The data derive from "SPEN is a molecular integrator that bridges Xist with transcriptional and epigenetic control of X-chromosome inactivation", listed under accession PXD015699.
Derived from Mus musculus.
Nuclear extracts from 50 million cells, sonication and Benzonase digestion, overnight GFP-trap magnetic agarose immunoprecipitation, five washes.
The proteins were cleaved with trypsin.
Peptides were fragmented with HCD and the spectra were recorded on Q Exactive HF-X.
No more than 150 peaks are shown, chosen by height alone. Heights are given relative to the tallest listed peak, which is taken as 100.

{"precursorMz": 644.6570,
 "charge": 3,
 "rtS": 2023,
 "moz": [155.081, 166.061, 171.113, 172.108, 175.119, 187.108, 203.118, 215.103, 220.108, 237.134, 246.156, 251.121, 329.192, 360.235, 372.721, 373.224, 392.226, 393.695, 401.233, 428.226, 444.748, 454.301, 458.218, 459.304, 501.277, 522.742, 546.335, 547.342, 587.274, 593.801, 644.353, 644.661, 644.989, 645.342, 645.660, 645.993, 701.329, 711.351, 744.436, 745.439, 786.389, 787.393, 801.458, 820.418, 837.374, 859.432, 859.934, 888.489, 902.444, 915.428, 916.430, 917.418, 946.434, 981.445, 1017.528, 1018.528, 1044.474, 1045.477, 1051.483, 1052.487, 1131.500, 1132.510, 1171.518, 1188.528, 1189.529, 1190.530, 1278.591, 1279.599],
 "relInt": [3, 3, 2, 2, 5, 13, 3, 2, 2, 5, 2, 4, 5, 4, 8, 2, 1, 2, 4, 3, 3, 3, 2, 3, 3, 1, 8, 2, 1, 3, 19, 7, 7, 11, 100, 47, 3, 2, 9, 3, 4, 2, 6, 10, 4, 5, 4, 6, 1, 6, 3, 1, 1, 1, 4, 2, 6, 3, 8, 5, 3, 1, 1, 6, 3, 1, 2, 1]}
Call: DVGRPNFEESGPTSVGRK 99%
Mods: none; Share of listed intensity explained: 36%; Backbone bonds with an ion: 10 of 17; Precursor neutral mass: 1930.949 Da
Ions assigned: 187.108 a2, 744.436 y7, 372.721 y7++, 546.335 y5, 644.661 prec+++, 801.458 y8, 915.428 b8, 888.489 y9, 1044.474 b9, 1188.528 b11, 859.432 y16++, 859.934 y16++ iso1, 401.233 y8++, 360.235 y3, 786.389 b7, 1017.528 y10, 155.081 internal-GP, 745.439 y7 iso1, 459.304 y4, 1189.529 b11 iso1, 916.430 b8 iso1, 444.748 y9++, 1131.500 b10, 1045.477 b9 iso1, 428.226 b4, 215.103 b2, 373.224 y7++ iso1, 547.342 y5 iso1, 172.108 y3-NH3++, 458.218 b8++, 787.393 b7 iso1, 1018.528 y10 iso1, 393.695 b7++, 1132.510 b10 iso1, 522.742 b9++, 392.226 y8-H2O++, 1190.530 b11 iso2